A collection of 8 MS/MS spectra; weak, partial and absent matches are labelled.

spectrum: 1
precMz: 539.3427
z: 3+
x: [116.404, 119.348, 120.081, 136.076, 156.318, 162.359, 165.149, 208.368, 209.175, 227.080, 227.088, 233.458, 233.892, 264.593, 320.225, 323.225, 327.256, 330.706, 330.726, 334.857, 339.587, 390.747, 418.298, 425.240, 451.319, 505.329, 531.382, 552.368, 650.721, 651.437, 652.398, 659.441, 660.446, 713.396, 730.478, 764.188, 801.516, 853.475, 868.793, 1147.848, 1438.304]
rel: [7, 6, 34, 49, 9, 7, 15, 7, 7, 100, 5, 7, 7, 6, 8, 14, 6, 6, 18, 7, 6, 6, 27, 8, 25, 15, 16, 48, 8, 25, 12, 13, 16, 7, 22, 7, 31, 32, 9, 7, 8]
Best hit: (+304.21)-LLQAAYLSK(+304.21) isolated at M+1
How sure: secure
Calculated mass: 1614.0002 Da
Intensity explained: 33%
Species: Rattus norvegicus
Marked peaks: Imm-Y 136.08, b1 418.30, y1 451.32, b2 531.38, y3 651.44, b3 659.44, b3 M+1 660.45, b4 730.48, b5 801.52

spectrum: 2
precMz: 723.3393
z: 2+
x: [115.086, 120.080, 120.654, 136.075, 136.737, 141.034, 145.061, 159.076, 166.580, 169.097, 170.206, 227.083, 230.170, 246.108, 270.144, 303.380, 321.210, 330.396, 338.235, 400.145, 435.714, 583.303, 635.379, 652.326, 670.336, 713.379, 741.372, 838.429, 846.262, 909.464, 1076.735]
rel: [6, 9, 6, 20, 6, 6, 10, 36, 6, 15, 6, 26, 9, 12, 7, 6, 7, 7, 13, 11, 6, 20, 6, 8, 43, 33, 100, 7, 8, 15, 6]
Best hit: (+304.21)-YDSAPATDGSGT
How sure: favoured
Marked peaks: Imm-Y 136.08, int. GS 145.06, y2-H2O 159.08, int. AP 169.10, y3-H2O 246.11, int. PAT 270.14, b2 583.30, b3-H2O 652.33, b3 670.34, a4 713.38, b4 741.37, b5 838.43, b6 909.46

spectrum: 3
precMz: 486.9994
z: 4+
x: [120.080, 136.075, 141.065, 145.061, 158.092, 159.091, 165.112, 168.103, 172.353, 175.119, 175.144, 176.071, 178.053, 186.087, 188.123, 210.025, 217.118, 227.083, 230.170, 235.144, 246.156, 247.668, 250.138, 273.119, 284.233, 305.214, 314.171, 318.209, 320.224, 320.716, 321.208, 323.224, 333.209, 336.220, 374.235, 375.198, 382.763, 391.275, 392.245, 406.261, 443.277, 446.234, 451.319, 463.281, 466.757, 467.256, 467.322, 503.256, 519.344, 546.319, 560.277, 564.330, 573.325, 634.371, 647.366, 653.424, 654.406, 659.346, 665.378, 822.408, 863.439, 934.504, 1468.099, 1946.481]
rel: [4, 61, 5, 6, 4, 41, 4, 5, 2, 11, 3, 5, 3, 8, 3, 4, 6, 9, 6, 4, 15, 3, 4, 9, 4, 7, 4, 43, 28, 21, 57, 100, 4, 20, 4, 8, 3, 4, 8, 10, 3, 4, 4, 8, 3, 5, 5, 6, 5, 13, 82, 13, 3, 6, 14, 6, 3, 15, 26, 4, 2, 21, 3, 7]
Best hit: (+304.21)-SATTWSGQYVGGAEAR
How sure: secure
Calculated mass: 1943.9662 Da
Intensity explained: 45%
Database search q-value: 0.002
Species: Streptomyces avidinii
Marked peaks: Imm-Y 136.08, int. SG 145.06, y1-NH3 158.09, Imm-W 159.09, y1 175.12, int. GQ 186.09, y2 246.16, int. SGQ 273.12, cleaved tag 305.21, y3 375.20, b1 392.25, y4 446.23, b2 463.28, y5 503.26, b3-H2O 546.32, y6 560.28, b3 564.33, b4-H2O 647.37, y7 659.35, b4 665.38, y8 822.41

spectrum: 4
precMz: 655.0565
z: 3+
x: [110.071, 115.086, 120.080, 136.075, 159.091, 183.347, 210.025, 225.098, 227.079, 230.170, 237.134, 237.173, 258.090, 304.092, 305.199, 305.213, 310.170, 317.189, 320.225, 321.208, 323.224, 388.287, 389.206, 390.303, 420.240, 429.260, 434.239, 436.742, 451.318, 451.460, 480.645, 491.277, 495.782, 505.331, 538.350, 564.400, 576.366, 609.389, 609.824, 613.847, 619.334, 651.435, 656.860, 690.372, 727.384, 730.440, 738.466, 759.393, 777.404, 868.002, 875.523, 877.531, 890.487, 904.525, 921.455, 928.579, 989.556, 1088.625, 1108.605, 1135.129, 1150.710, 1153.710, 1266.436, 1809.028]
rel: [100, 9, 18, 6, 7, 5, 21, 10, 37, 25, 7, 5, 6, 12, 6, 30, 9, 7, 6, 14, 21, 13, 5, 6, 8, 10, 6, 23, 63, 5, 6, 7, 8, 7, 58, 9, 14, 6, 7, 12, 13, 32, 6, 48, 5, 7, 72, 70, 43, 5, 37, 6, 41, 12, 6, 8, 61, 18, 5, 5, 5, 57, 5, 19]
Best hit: (+304.21)-TVAPGVVPAPC(+57.02)ASK(+304.21) isolated at M+1
How sure: uncertain
Marked peaks: y3++ 305.20, cleaved tag 305.21, y1 451.32, b2 505.33, y2 538.35, b3 576.37, y3 609.39, b5 730.44, b7 928.58

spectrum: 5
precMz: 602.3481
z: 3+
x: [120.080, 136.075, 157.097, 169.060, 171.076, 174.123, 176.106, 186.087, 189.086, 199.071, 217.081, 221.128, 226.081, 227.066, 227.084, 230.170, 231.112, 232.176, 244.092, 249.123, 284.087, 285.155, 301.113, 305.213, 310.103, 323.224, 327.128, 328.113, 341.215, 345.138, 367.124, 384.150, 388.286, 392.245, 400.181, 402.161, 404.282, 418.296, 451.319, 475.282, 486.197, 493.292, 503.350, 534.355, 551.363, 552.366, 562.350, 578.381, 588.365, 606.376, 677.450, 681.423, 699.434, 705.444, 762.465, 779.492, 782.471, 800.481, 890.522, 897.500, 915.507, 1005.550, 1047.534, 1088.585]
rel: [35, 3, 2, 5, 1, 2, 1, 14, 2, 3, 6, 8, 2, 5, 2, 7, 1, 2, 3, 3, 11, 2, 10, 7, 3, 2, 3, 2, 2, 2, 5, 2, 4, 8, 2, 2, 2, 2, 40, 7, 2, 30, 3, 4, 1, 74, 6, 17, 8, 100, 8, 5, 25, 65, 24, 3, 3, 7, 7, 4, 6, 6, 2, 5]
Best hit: (+304.21)-STLVGQDTFTK(+304.21)
How sure: favoured
Marked peaks: Imm-F 120.08, int. VG 157.10, int. GQ 186.09, int. DT-CO 189.09, int. DT-H2O 199.07, int. DT 217.08, int. TF-CO 221.13, int. TF-H2O 231.11, int. QD 244.09, int. TF 249.12, int. VGQ 285.16, int. GQD 301.11, cleaved tag 305.21, int. QDT-H2O 327.13, y3-H2O++ 341.22, int. QDT 345.14, b1 392.25, int. VGQD 400.18, int. GQDT 402.16, y1 451.32, b2-H2O 475.28, b2 493.29, y2-H2O 534.36, y2 552.37, a3 578.38, b3-H2O 588.37, b3 606.38, a4 677.45, y3-H2O 681.42, y3 699.43, b4 705.44, b5 762.47, y4-H2O 782.47, y4 800.48, b6 890.52, y5-H2O 897.50, y5 915.51, b7 1005.55, b8-H2O 1088.59

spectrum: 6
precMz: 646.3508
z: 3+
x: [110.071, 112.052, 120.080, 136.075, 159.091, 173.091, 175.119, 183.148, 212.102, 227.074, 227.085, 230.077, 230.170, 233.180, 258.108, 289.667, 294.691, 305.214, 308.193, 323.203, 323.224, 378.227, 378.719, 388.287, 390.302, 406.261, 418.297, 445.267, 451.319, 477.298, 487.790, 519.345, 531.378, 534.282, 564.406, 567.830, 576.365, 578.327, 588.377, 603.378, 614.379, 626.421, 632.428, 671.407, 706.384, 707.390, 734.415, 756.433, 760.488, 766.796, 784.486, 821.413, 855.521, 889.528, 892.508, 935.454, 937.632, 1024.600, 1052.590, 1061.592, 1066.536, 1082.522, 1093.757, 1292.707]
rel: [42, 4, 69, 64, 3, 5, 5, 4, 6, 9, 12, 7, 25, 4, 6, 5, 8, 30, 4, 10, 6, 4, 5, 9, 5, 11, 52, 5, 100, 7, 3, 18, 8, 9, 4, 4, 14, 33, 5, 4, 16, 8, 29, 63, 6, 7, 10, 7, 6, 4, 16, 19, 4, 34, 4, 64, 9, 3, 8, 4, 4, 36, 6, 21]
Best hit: (+304.21)-LC(+57.02)QN(+0.98)NFALGYK(+304.21)
How sure: probable
Calculated mass: 1936.0374 Da
Intensity explained: 57%
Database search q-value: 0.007
Species: Rattus norvegicus
Marked peaks: Imm-F 120.08, Imm-Y 136.08, int. N(+0.98)N 230.08, cleaved tag 305.21, a1 390.30, b1 418.30, y1 451.32, b2 578.33, y2 614.38, y3 671.41, b3 706.38, y4 784.49, b4 821.41, y5 855.52, b5 935.45, b6 1082.52

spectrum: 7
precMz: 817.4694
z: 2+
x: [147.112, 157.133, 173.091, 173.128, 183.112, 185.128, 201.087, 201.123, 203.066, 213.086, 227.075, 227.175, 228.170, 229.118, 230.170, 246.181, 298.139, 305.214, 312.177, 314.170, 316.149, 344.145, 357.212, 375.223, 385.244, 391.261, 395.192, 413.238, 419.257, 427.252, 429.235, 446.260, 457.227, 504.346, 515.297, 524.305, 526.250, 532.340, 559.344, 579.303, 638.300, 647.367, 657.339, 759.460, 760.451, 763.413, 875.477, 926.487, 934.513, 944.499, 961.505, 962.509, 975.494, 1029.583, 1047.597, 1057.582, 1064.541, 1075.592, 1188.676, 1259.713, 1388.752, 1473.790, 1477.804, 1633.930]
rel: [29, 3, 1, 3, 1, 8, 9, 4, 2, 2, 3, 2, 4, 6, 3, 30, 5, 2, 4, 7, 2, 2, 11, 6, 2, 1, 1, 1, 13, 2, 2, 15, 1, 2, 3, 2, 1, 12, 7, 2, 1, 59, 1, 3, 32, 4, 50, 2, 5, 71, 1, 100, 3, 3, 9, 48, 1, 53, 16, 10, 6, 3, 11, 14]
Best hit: unknown

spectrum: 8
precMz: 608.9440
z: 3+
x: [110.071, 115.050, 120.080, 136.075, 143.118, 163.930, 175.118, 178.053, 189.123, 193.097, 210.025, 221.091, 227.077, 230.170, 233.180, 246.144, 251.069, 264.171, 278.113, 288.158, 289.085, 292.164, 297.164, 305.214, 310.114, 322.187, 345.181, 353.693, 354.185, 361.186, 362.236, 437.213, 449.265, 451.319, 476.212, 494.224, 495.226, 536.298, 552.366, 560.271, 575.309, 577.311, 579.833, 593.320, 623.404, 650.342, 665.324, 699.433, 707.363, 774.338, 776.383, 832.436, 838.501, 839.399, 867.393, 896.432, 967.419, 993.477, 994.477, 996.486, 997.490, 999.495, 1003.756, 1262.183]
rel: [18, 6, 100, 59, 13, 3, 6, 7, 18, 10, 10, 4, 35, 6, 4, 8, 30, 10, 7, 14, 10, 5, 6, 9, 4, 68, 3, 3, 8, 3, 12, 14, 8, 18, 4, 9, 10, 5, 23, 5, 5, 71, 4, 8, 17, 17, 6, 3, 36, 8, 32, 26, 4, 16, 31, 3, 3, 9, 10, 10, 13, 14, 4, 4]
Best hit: (+304.21)-GSSGGGC(+57.02)FGGSSGGYGGL
How sure: secure
Calculated mass: 1823.8069 Da
Intensity explained: 36%
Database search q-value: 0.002
Species: Homo sapiens
Marked peaks: Imm-F 120.08, Imm-Y 136.08, y2 189.12, y3 246.14, int. GGY 278.11, cleaved tag 305.21, b1 362.24, b2 449.27, b3 536.30, b4-H2O 575.31, b4 593.32, b5 650.34, b6 707.36, a7 839.40, b7 867.39

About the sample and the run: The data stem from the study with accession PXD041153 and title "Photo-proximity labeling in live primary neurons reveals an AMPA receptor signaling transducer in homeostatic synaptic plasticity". The sample was sourced from Rattus norvegicus. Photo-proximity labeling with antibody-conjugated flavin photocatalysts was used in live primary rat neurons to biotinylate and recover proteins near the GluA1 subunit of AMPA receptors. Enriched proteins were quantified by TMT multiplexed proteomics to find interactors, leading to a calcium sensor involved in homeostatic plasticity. The sample was digested using trypsin. Data acquired on Orbitrap Exploris 480. The software merged each recognised isotope cluster into one peak at charge 1.